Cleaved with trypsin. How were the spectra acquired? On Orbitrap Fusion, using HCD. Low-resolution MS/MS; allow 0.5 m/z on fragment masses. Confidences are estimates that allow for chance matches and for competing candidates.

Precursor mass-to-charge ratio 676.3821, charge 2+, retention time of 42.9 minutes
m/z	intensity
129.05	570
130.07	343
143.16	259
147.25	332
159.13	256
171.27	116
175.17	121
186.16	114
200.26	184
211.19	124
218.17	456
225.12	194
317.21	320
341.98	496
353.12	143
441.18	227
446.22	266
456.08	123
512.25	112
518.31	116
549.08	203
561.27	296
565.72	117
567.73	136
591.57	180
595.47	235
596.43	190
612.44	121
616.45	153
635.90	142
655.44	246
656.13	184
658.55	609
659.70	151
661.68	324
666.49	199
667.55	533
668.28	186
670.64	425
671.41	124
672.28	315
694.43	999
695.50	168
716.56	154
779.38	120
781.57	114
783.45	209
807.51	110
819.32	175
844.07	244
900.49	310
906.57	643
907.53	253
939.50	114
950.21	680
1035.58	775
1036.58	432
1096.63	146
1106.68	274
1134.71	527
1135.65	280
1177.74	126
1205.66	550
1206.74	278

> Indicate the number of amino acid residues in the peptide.
Residues: 12.

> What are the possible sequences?
1) RVPELVPDEVAK [confident, 99%]

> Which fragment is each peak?
147.25 y1
218.17 y2
317.21 y3
446.22 y4
561.27 y5
658.55 y6
1096.63 y10
549.08 y10(2+)
353.12 b3
595.47 b5
694.43 b6
906.57 b8
1035.58 b9
518.31 b9(2+)
1134.71 b10
1205.66 b11
666.49 a6
1106.68 a10
129.05 a1 or y1-H2O
667.55 precursor-H2O(2+)
659.70 y6 13C
695.50 b6 13C
907.53 b8 13C
1036.58 b9 13C
1135.65 b10 13C
1206.74 b11 13C

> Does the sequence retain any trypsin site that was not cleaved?
1, C-terminal to R1.

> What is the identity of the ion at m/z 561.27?
The peak at m/z 561.27 belongs to y5, i.e. the last 5 residues (DEVAK), charge 1+.